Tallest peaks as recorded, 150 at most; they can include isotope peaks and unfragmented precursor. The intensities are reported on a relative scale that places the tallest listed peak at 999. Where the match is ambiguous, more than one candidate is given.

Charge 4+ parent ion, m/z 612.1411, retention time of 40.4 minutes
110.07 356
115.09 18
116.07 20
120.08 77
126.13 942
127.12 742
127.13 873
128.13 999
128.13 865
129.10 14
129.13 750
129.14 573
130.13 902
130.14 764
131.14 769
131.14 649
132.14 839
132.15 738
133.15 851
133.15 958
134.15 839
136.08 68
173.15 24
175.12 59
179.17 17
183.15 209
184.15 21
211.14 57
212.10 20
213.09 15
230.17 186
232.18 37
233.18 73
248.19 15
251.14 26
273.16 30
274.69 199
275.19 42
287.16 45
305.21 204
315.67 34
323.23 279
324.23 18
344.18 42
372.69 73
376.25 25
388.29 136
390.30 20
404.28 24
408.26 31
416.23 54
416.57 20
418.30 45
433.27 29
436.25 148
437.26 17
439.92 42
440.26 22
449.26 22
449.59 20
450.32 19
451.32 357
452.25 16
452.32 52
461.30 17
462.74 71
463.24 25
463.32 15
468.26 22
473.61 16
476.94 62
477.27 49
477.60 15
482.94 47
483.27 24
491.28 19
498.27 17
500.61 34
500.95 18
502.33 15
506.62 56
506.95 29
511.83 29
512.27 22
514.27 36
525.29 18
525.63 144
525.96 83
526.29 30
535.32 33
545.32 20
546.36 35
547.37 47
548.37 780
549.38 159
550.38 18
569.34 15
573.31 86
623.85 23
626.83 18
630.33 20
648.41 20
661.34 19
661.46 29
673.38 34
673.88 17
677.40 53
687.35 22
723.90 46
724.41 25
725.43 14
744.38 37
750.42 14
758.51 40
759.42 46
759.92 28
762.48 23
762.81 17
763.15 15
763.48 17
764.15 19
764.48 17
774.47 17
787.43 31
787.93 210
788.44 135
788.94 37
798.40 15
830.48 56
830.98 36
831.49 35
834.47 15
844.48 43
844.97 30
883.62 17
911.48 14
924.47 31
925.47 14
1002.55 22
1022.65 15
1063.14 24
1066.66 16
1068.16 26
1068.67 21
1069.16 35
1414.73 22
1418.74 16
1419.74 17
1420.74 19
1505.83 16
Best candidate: (+304.21)-LK(+304.21)GDDLQAIK(+304.21)K(+304.21), fairly high
Mods: a TMTpro tag on the N-terminus, a TMTpro tag on K2, a TMTpro tag on K10 and a TMTpro tag on K11 | Elemental formula: C86[13C]28H197N19[15N]8O29 | Calculated monoisotopic mass: 2444.5473 Da | Mass error: -4.9 ppm | Bond coverage: 6 of 10 | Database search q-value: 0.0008 | From protein: Heterogeneous nuclear ribonucleoproteins C1/C2 (HNRNPC, P07910) | Measured neutral mass: 2444.535 Da | Stretches of unproven order: K2-D4, L6-A8
Identified fragments:
* 126.13 = reporter ion
* 127.12 = reporter ion
* 127.13 = reporter ion
* 128.13 = reporter ion
* 128.13 = reporter ion
* 129.13 = reporter ion
* 129.14 = reporter ion
* 130.13 = reporter ion
* 130.14 = reporter ion
* 131.14 = reporter ion
* 131.14 = reporter ion
* 132.14 = reporter ion
* 132.15 = reporter ion
* 133.15 = reporter ion
* 133.15 = reporter ion
* 134.15 = reporter ion
* 305.21 = cleaved tag
* 390.30 = a1
* 418.30 = b1
* 451.32 = y1
* 452.32 = y1 iso1
* 511.83 = b4^2+
* 569.34 = b5^2+
* 725.43 = b8^2+
* 883.62 = y2
* 1022.65 = b4

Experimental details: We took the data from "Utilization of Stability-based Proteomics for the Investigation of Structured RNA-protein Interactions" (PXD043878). organism=Homo sapiens. Experimental condition: strain: LNCaP; material: nuclear lysate. The peptides come from proteins digested with trypsin. Which instrument and fragmentation? Orbitrap Exploris 480 and HCD.